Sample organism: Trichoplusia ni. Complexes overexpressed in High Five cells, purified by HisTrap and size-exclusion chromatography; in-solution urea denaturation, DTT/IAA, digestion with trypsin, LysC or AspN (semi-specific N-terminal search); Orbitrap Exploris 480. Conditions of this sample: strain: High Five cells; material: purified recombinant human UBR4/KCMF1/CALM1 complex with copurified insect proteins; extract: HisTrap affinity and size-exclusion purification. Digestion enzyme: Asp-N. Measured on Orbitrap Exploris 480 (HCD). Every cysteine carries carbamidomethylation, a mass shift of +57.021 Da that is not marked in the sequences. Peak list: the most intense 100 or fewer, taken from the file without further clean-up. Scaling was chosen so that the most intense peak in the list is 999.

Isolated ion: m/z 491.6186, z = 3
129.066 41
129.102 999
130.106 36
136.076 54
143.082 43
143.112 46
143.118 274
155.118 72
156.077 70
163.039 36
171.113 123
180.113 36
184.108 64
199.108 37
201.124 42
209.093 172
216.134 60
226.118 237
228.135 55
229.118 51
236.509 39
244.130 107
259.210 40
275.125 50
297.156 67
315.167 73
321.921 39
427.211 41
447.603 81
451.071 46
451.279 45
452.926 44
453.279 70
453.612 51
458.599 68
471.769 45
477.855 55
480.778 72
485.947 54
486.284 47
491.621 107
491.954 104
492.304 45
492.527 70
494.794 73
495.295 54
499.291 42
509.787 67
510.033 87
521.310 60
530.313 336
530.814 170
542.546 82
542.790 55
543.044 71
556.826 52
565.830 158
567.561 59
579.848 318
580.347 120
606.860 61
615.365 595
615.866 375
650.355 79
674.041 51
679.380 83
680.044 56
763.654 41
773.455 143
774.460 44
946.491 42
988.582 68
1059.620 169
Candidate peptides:
#1 DKAVASKIRKEEV - confident, 99%
Monoisotopic mass: 1471.8358 Da; Precursor mass error: -1.3 ppm; Matched intensity: 53%; Backbone bonds with an ion: 7 of 12; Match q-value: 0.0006; Organism: Trichoplusia ni; Neutral mass: 1471.834 Da; Order not shown by the fragments: I8-V13
Ion assignments:
m/z 773.455: y6+
m/z 451.279: y7++
m/z 988.582: y8+
m/z 494.794: y8++
m/z 1059.620: y9+
m/z 530.313: y9++
m/z 579.848: y10++
m/z 615.365: y11++
m/z 453.279: y12+++
m/z 244.130: b2+
m/z 315.167: b3+
m/z 229.118: y2-H2O+
m/z 521.310: y9-H2O++
m/z 226.118: b2-H2O+
m/z 297.156: b3-H2O+
m/z 199.108: b4-NH3++
m/z 216.134: a2+
m/z 485.947: parent-NH3+++
m/z 491.621: parent+++
m/z 143.118: internal AV-CO
m/z 171.113: internal AV
m/z 453.612: y12+++ M+1
m/z 486.284: parent-NH3+++ M+1
m/z 491.954: parent+++ M+1
m/z 495.295: y8++ M+1
m/z 530.814: y9++ M+1
m/z 580.347: y10++ M+1
m/z 615.866: y11++ M+1
m/z 774.460: y6+ M+1